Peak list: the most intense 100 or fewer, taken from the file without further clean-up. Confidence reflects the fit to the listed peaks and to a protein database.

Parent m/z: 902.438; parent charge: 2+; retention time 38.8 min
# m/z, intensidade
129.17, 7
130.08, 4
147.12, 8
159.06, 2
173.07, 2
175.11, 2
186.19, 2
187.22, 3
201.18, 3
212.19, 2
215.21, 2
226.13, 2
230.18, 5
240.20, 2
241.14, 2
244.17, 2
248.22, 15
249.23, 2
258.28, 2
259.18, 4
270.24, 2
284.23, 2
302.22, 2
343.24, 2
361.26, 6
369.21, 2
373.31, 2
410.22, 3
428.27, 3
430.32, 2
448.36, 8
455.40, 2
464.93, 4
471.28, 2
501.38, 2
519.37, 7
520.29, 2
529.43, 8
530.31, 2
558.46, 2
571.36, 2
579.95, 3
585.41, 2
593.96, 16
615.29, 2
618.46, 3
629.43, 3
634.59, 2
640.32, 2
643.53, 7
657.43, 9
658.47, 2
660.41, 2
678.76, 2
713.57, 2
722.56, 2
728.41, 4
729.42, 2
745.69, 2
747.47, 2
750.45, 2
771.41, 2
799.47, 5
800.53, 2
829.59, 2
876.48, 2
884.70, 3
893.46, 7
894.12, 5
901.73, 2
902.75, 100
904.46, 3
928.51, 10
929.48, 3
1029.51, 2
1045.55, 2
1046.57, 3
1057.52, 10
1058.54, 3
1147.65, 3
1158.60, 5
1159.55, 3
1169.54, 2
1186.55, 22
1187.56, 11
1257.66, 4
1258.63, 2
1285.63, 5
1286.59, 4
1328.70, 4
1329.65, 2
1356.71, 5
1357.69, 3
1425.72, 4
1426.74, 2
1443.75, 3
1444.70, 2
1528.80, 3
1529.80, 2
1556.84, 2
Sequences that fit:
  ANERADAAEEEVASLTK: 0.99
Modifications: none; Intensity explained: 56%; Order not shown by the fragments: A1-N2, A5-D6
Explained peaks:
129.17  y1-H2O+
147.12  y1+
186.19  b2+
230.18  y2-H2O+
248.22  y2+
343.24  y3-H2O+
361.26  y3+
430.32  y4-H2O+
448.36  y4+
464.93  b9++
471.28  b4+
501.38  y5-H2O+
519.37  y5+
520.29  y5+ M+1
529.43  b10++
593.96  b11++
618.46  y6+
629.43  a6+
640.32  b6-NH3+
643.53  b12++
657.43  b6+
658.47  b6+ M+1
722.56  b14++
728.41  b7+
745.69  y14++
747.47  y7+
771.41  a8+
799.47  b8+
800.53  b8+ M+1
829.59  b16++
876.48  y8+
893.46  p-H2O++
928.51  b9+
929.48  b9+ M+1
1029.51  a10+
1057.52  b10+
1147.65  y11+
1158.60  a11+
1169.54  b11-NH3+
1186.55  b11+
1187.56  b11+ M+1
1257.66  a12+
1285.63  b12+
1286.59  b12+ M+1
1328.70  a13+
1356.71  b13+
1357.69  b13+ M+1
1425.72  b14-H2O+
1443.75  b14+
1444.70  b14+ M+1
1528.80  a15+
1556.84  b15+

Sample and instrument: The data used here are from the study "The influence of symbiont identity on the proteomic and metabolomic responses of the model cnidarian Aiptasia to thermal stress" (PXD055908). Source organism: Exaiptasia diaphana. Sample conditions: material: host tissue fraction (symbionts removed). For digestion, trypsin was used. Instrument: Orbitrap Fusion Lumos; fragmentation: HCD. Fragments were measured at unit resolution, so match them within 0.5 m/z.